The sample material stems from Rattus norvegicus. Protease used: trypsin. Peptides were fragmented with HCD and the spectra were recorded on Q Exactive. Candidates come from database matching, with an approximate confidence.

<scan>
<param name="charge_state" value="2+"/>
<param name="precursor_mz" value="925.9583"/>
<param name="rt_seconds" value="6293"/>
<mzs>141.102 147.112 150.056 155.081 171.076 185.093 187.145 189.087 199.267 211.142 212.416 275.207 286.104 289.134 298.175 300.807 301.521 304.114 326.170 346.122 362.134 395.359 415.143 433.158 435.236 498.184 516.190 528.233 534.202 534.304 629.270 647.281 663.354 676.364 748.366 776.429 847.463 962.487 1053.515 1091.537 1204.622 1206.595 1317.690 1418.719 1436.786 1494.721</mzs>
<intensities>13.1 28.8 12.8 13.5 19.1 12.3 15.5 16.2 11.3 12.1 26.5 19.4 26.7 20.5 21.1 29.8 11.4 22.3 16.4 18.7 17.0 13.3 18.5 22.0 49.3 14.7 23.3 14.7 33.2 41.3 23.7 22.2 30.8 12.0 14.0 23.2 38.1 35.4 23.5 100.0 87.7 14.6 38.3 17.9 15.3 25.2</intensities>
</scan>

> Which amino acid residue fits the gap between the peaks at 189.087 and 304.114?
The distance between the peaks is 115.027, which fits the residue mass of aspartate (D), 115.027.

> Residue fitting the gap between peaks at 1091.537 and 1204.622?
The separation is 113.085, consistent with leucine or isoleucine (L/I) at residue mass 113.084.

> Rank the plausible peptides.
1. TSDETLLEDAIEVC[+57.0215]KK, probability 0.99

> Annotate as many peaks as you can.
{"y1": 147.112, "b2-H2O": 171.076, "b2": 189.087, "y2": 275.207, "b3-H2O": 286.104, "internal C[+57.0215]K": 289.134, "b3": 304.114, "internal DET": 346.122, "b4-H2O": 415.143, "b4": 433.158, "y3": 435.236, "b5-H2O": 516.190, "b5": 534.202, "y4": 534.304, "b6-H2O": 629.270, "b6": 647.281, "y5": 663.354, "y6": 776.429, "y7": 847.463, "y8": 962.487, "y9": 1091.537, "y10": 1204.622, "y11": 1317.690}

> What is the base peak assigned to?
m/z 1091.537, ion y9, the last 9 residues (EDAIEVCKK), charge 1+.

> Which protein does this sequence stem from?
Ubiquitin carboxyl-terminal hydrolase isozyme L3 (Uchl3, Q91Y78), residues 196 to 211.

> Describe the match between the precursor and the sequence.
Using the theoretical m/z of 925.9562, one obtains an error of +2.2 ppm.